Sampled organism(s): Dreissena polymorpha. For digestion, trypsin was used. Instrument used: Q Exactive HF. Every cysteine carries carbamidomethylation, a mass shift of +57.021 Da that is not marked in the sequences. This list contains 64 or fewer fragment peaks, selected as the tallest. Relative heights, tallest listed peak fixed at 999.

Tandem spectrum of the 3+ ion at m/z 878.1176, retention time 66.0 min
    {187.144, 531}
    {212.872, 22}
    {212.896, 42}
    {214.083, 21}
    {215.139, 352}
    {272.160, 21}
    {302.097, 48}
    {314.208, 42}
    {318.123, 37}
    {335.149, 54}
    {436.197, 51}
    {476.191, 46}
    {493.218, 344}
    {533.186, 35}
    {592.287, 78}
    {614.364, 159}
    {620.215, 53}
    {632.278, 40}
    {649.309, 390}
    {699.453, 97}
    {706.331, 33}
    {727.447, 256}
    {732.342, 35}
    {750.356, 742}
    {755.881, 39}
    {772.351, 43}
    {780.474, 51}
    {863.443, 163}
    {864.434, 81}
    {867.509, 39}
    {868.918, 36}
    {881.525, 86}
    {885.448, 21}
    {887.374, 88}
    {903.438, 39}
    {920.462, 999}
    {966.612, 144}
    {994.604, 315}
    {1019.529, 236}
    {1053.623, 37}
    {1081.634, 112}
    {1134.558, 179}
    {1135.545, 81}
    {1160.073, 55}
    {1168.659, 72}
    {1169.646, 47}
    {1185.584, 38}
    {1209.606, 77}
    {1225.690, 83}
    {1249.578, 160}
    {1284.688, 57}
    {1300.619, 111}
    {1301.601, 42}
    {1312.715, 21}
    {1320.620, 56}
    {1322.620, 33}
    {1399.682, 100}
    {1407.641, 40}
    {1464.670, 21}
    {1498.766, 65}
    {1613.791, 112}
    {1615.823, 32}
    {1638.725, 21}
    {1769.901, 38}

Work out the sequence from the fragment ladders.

Neutral mass 2631.331 Da (precursor m/z 878.1176, 3+).

For the y series, read from the C-terminus and start from water plus a proton (19.018):
y2 335.149: +316.131 = a gap that may be C(+57.02) + R (this step gives no order)
y3 436.197: +101.048 = T
y4 493.218: +57.021 = G
y5 592.287: +99.069 = V
y6 649.309: +57.022 = G
y7 750.356: +101.047 = T
y8 863.443: +113.087 = L/I
y9 920.462: +57.019 = G
y10 1019.529: +99.067 = V
y11 1134.558: +115.029 = D
y12 1249.578: +115.020 = D
y13 1320.620: +71.042 = A
y14 1407.641: +87.021 = S
y15 1464.670: +57.029 = G
y17 1638.725: +174.055 = perhaps S + S
Last y ion to MH+: 993.61 = a gap, not read here

b ions read from the N-terminal end; the starting point is a proton (1.007):
b2 215.139: +214.132 = a gap that may be L/I + T (this step gives no order)
b3 314.208: +99.069 = V
b? 614.364: +300.156 = a gap, not read here
b? 727.447: +113.083 = L/I
b? 881.525: +154.078 = a gap that may be G + P (this step gives no order)
b? 994.604: +113.079 = L/I
b? 1081.634: +87.030 = S
b? 1168.659: +87.025 = S
b? 1225.690: +57.031 = G
b? 1312.715: +87.025 = S
b? 1769.901: +457.186 = a gap, not read here

From these steps alone: <214.132>V<300.156>L<154.078>LSSGSADDVGLTGVGT<316.131>. Any L could be I.

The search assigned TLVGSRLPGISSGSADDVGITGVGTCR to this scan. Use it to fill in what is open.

Gap 214.132 -> TL (214.132)
Gap 300.156 -> GSR (300.155)
Gap 154.078 -> PG (154.074)
Gap 316.131 -> C(cam)R (316.132)
Calculated mass 2631.329 Da; observed 2631.331 Da.

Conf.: confident, 99%
Peak labels:
* 187.144 = a2
* 215.139 = b2
* 272.160 = int GIT
* 302.097 = int ADD
* 314.208 = b3
* 318.123 = y2-NH3
* 335.149 = y2
* 436.197 = y3
* 476.191 = y4-NH3
* 493.218 = y4
* 592.287 = y5
* 614.364 = b6
* 632.278 = y6-NH3
* 649.309 = y6
* 699.453 = a7
* 727.447 = b7
* 732.342 = y7-H2O
* 750.356 = y7
* 863.443 = y8
* 881.525 = b9
* 885.448 = b19^2+
* 903.438 = y9-NH3
* 920.462 = y9
* 966.612 = a10
* 994.604 = b10
* 1019.529 = y10
* 1081.634 = b11
* 1134.558 = y11
* 1160.073 = y24^2+
* 1168.659 = b12
* 1209.606 = y25^2+
* 1225.690 = b13
* 1249.578 = y12
* 1312.715 = b14
* 1320.620 = y13
* 1407.641 = y14
* 1464.670 = y15
* 1638.725 = y17
* 1769.901 = b19